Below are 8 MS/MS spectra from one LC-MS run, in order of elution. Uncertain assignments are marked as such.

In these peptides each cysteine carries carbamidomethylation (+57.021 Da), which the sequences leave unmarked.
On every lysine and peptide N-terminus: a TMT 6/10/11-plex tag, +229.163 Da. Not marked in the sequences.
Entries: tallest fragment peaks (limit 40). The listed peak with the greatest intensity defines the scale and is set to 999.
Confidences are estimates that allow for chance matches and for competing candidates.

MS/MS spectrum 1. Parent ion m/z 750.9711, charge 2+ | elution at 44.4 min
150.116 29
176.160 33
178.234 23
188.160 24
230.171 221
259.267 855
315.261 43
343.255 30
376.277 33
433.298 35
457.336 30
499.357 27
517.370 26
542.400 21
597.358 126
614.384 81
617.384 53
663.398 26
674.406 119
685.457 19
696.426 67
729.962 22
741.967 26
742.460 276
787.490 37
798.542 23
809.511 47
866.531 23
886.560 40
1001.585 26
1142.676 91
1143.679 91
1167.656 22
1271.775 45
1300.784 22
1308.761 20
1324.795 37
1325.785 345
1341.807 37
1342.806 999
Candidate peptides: {"IRDVIGPSGK via the M+1 peak": "99%"}
Matched peaks:
ion	m/z
intact tag	230.17
b3-NH3	597.36
y5	674.41
b3	614.38
b4-NH3	696.43
y4	617.38
b5-NH3	809.51
a1	315.26
y7	886.56
y6	787.49
y2	433.30
y1	376.28
b1	343.26
b2	499.36
y8	1001.59
b6-NH3	866.53

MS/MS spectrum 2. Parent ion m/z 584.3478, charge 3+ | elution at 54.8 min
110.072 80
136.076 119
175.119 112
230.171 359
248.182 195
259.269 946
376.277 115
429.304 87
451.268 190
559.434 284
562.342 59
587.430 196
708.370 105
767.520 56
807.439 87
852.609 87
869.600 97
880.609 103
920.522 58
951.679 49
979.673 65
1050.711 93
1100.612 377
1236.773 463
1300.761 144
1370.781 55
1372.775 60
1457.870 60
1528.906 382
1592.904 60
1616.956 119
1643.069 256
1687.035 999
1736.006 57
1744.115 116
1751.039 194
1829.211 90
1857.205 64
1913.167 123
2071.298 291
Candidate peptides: {"KPM[Oxidation]LVAADIYR": "90%"}
Matched peaks:
ion	m/z
b8-CH4SO	1236.77
y10-CH4SO	1100.61
intact tag	230.17
a1	559.43
b1	587.43
precursor	1751.04
y3	451.27
imm. Y	136.08
y1	175.12
y6	708.37
b4-CH4SO	880.61
b6-CH4SO	1050.71
y7	807.44
b5-CH4SO	979.67
y8	920.52
b3-CH4SO	767.52

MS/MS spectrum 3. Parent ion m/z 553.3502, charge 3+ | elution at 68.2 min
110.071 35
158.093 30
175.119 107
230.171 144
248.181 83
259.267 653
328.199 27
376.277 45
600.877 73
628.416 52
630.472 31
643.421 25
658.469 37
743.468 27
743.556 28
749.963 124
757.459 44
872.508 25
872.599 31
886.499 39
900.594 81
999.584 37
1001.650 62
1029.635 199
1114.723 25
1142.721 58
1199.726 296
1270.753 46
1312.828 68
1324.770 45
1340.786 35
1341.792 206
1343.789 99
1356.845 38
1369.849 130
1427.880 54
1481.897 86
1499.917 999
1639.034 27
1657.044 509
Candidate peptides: {"AKLEELGLGLR via the M+1 peak": "99%"}
Matched peaks:
ion	m/z
precursor	1657.04
b5	1029.64
intact tag	230.17
b9	1369.85
y1	175.12
b4	900.59
b8	1312.83
b6	1142.72
y6	628.42
y7	757.46
y8	886.50
y10	1356.85
y9	999.58
b2	658.47
a4	872.60
a2	630.47
y1-NH3	158.09
a3	743.56
y3-NH3	328.20
a6	1114.72

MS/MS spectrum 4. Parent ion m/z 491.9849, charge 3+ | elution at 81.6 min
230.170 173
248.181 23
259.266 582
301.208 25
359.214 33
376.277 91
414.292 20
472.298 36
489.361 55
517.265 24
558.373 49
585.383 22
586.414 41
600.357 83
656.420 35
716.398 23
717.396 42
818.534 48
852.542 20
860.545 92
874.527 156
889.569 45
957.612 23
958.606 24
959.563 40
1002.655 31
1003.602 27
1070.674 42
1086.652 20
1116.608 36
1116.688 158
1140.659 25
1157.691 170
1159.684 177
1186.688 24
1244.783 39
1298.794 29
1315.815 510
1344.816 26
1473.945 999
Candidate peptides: unidentified

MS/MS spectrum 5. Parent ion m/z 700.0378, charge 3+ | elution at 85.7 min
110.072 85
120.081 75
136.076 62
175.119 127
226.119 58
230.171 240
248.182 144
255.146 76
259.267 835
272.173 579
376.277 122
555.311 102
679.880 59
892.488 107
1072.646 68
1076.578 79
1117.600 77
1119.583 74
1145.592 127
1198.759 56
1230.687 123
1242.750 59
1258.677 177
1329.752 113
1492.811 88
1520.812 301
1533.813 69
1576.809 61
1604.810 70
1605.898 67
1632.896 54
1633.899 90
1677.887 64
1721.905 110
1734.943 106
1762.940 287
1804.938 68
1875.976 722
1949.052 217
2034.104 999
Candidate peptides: {"M[Oxidation]QNPFVPQLVYIEPR plus a sodium ion in place of a proton (+21.982 Da), site not determined": "40%"}
Matched peaks:
ion	m/z
y2	272.17
b13-CH4SO	1762.94
intact tag	230.17
y1	175.12
y14	1721.91
b3-CH4SO	555.31
y2-NH3	255.15
imm. F	120.08
y9-NH3	1119.58
imm. Y	136.08
y13-NH3	1576.81

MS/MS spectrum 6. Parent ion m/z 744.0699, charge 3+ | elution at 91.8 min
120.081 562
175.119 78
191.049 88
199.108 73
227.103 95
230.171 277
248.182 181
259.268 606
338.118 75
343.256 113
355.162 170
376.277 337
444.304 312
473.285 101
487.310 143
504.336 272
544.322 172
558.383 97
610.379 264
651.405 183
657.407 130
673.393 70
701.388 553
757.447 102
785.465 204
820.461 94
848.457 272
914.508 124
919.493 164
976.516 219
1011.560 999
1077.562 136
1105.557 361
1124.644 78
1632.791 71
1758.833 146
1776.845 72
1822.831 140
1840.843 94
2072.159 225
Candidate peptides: {"ITPCFAGELPEQLAALNR via the M+1 peak": "99%"}
Matched peaks:
ion	m/z
y9	1011.56
imm. F	120.08
b4	701.39
b8	1105.56
b2	444.30
intact tag	230.17
b5	848.46
b7	976.52
y7	785.47
y5	544.32
internal-PEQ	355.16
b6	919.49
a8	1077.56
y6	657.41
y8	914.51
b1	343.26
y4	473.29
internal-PE	227.10
a5	820.46
y1	175.12
y10	1124.64
internal-TP	199.11
a4	673.39

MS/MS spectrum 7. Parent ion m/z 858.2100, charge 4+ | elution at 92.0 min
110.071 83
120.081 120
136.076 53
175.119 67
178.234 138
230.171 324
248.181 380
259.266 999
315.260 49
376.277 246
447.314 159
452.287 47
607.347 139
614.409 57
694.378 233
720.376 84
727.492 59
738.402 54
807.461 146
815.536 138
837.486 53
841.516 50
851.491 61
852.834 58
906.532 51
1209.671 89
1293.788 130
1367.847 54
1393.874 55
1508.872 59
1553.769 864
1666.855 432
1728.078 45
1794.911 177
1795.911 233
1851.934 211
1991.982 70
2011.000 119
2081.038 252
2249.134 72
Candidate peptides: {"DKVCTFNDDIQGTGAVSLAAVLSCAK via the M+2 peak": "90%"}
Matched peaks:
ion	m/z
b9	1553.77
b10	1666.86
intact tag	230.17
b15	2081.04
y1	376.28
y4	694.38
b11 13C	1795.91
b12	1851.93
b11	1794.91
y2	447.31
y5	807.46
y3	607.35
imm. F	120.08
b6	1209.67
b17-H2O	2249.13
b14-H2O	1991.98
y6	906.53

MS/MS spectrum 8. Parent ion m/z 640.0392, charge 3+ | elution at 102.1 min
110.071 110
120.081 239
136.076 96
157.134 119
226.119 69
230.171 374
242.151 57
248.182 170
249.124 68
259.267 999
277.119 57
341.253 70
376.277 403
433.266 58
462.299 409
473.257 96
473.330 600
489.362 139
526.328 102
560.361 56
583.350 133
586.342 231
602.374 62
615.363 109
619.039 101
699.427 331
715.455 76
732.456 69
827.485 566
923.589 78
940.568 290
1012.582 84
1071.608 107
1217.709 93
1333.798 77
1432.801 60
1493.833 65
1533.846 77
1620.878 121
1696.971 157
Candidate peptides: {"NEILQLMMIEPK via the M+1 peak": "99%"}
Matched peaks:
ion	m/z
y2	473.33
b5	827.49
y1	376.28
intact tag	230.17
b4	699.43
b6	940.57
b3	586.34
b7	1071.61
b2	473.26
y4	715.46
y3	602.37

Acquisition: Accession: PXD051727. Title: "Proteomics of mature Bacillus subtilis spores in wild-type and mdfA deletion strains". The sample was prepared from Bacillus subtilis PY79. Sample details: strain: PY79; material: mature spores; extract: high pH reversed-phase peptide fraction; fraction: 6. Protein digestion was performed with trypsin. For these measurements the instrument was Orbitrap Fusion.